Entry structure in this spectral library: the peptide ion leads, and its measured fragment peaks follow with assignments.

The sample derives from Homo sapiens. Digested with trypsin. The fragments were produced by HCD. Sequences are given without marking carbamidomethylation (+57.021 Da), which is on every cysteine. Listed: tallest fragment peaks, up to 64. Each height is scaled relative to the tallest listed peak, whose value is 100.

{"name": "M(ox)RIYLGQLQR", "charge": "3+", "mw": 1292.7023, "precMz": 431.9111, "mass": [120.082, 129.067, 129.103, 136.077, 149.046, 158.093, 169.062, 175.120, 186.088, 197.130, 203.067, 208.955, 210.952, 223.120, 240.149, 242.151, 244.654, 249.161, 263.660, 268.142, 276.653, 286.152, 299.173, 303.179, 304.146, 312.943, 316.151, 319.172, 320.174, 320.921, 326.987, 333.196, 343.018, 359.030, 360.031, 361.028, 361.707, 381.227, 389.234, 399.236, 416.264, 417.225, 440.241, 488.302, 516.296, 526.314, 527.298, 544.323, 545.336, 546.349, 552.300, 566.308, 567.296, 580.295, 584.319, 601.343, 629.383, 659.425, 665.382, 686.405, 693.378, 714.429, 750.401, 878.465], "ab": [9, 6, 9, 44, 7, 7, 7, 40, 13, 6, 3, 19, 18, 6, 10, 6, 6, 11, 11, 7, 17, 16, 5, 34, 11, 6, 7, 5, 5, 7, 3, 3, 15, 9, 11, 59, 6, 5, 8, 6, 70, 27, 5, 12, 27, 5, 16, 24, 11, 12, 13, 8, 3, 100, 27, 76, 10, 7, 8, 9, 18, 9, 8, 3], "label": ["", "", "", "Imm-Y", "", "y1-NH3+", "", "y1+", "internal GQ", "", "", "", "", "", "b2-CH4SO+", "internal QL", "", "", "", "", "", "y2-NH3+", "internal LGQ", "y2+", "b2+", "", "", "", "", "", "", "", "", "", "", "", "", "", "a3+", "y3-NH3+", "y3+", "", "", "", "b4-CH4SO+", "y4-H2O+", "y4-NH3+", "y4+", "", "", "a4+", "", "", "b4+", "y5-NH3+", "y5+", "b5-CH4SO+", "", "a5+", "b6-CH4SO+", "b5+", "y6+", "b6+", "b7+"]}
Match confidence: 99%